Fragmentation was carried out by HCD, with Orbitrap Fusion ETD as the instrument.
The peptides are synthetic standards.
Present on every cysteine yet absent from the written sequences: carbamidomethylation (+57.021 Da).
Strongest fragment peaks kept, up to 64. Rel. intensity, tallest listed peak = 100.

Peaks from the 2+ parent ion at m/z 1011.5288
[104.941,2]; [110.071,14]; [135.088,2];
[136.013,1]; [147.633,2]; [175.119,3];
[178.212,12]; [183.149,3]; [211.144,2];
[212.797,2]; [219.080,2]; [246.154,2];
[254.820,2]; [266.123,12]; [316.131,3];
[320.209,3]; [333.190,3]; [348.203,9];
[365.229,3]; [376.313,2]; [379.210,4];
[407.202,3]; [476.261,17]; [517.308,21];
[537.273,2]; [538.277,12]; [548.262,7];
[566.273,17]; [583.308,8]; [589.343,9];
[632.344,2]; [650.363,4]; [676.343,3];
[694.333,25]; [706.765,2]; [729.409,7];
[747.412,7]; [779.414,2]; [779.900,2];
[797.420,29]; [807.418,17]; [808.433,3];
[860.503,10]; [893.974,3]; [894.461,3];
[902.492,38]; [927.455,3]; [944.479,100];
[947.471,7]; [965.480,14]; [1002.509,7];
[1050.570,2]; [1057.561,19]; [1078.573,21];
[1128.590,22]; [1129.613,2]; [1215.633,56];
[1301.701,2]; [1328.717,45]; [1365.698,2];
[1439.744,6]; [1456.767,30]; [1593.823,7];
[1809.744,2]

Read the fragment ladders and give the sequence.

Neutral mass 2021.043 Da (precursor m/z 1011.5288, 2+).

y series | from C-terminus | start H2O + H+ (19.018):
y1 175.119: +156.101 = R
y2 246.154: +71.035 = A
y3 333.190: +87.036 = S
y5 517.308: +184.118 = a gap that could be A + L/I
y6 632.344: +115.036 = D
y? 944.479: +312.135 = a stretch that the mass alone does not identify
y? 1057.561: +113.082 = L/I
y? 1128.590: +71.029 = A
y? 1215.633: +87.043 = S
y? 1328.717: +113.084 = L/I
y? 1456.767: +128.050 = Q
y? 1593.823: +137.056 = H
Final y -> MH+: 428.23 = a stretch that the mass alone does not identify

The b ions, taken from the N-terminus, build up from a proton (1.007):
b2 219.080: +218.073 = a gap that could be A + M(+15.99), or M + S
b3 316.131: +97.051 = P
b5 566.273: +250.142 = a gap that could be H + L/I
b6 694.333: +128.060 = Q
b7 807.418: +113.085 = L/I
b8 894.461: +87.043 = S
b9 965.480: +71.019 = A
b10 1078.573: +113.093 = L/I

The complement of y 1593.823 lies 113.10 from b 316.131: L/I

Putting the steps together: <gap 218.073>PLHQLSAL<gap 312.135>D<gap 184.118>SAR. This is not a full sequence. L stands for leucine or isoleucine, which have the same mass.

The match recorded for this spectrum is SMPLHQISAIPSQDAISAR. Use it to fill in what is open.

The gap of 218.073 is SM, calculated 218.073.
The gap of 312.135 is PSQ, calculated 312.143.
The gap of 184.118 is AI, calculated 184.121.
Peptide mass: 2021.036 Da (calculated).

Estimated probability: 0.99
Annotated peaks: 110.071 -> imm. H | 175.119 -> y1 | 183.149 -> internal PL-CO | 211.144 -> internal PL | 219.080 -> b2 | 246.154 -> y2 | 266.123 -> internal HQ | 316.131 -> b3 | 333.190 -> y3 | 348.203 -> internal PLH | 379.210 -> internal LHQ | 476.261 -> internal PLHQ | 517.308 -> y5 | 538.277 -> a5 | 548.262 -> b5-H2O | 566.273 -> b5 | 589.343 -> internal PLHQI | 632.344 -> y6 | 694.333 -> b6 | 779.414 -> a7 | 779.900 -> b15-H2O++ | 797.420 -> y15++ | 807.418 -> b7 | 808.433 -> b7 M+1 | 893.974 -> y17-NH3++ | 894.461 -> b8 | 902.492 -> y17++ | 927.455 -> y9-NH3 | 944.479 -> y9 | 947.471 -> b9-H2O | 965.480 -> b9 | 1002.509 -> p-H2O++ | 1050.570 -> a10 | 1057.561 -> y10 | 1078.573 -> b10 | 1128.590 -> y11 | 1215.633 -> y12 | 1328.717 -> y13 | 1439.744 -> y14-NH3 | 1456.767 -> y14 | 1593.823 -> y15